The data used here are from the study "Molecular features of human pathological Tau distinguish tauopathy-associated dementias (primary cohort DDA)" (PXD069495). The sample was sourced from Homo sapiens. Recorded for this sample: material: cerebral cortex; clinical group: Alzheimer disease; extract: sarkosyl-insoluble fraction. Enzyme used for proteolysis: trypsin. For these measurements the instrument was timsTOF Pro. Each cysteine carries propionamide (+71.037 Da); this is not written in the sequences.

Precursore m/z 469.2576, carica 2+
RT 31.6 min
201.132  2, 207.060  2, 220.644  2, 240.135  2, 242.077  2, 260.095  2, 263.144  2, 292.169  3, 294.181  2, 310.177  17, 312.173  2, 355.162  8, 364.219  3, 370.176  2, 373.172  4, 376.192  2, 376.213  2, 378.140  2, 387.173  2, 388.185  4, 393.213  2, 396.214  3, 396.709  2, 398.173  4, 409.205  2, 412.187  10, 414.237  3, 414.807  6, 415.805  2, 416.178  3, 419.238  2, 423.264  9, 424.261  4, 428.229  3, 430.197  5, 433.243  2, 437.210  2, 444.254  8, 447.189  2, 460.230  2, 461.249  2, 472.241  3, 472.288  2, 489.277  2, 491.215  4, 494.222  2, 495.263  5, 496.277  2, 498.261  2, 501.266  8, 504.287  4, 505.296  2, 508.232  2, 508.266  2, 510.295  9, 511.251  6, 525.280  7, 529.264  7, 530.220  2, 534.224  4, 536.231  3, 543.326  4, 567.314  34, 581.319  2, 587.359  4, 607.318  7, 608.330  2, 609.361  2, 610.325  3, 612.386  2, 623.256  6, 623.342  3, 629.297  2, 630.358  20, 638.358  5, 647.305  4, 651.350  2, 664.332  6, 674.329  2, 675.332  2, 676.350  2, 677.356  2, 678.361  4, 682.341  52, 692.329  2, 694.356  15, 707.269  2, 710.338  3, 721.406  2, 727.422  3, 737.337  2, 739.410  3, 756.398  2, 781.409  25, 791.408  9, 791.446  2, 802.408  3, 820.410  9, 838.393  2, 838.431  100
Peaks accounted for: 310.177 -> y2; 423.264 -> y3; 510.295 -> y4; 567.314 -> y5; 682.341 -> y6; 781.409 -> y7; 838.431 -> y8; 664.332 -> y6-H2O; 610.325 -> b7-H2O; 373.172 -> int(DGSL)
Peptide: VGVDGSLYK (99%)
Modified residues: none | Formula: C42H68N10O14 | Monoisotopic mass: 936.4916 Da | Cleavages seen: 7 of 8 | Source protein: Hexokinase-1 (HK1, P19367) | Organism: Homo sapiens | Measured neutral mass: 936.501 Da | Termini: one end was not made by the enzyme | Order not fixed by the main ion series: Y8-K9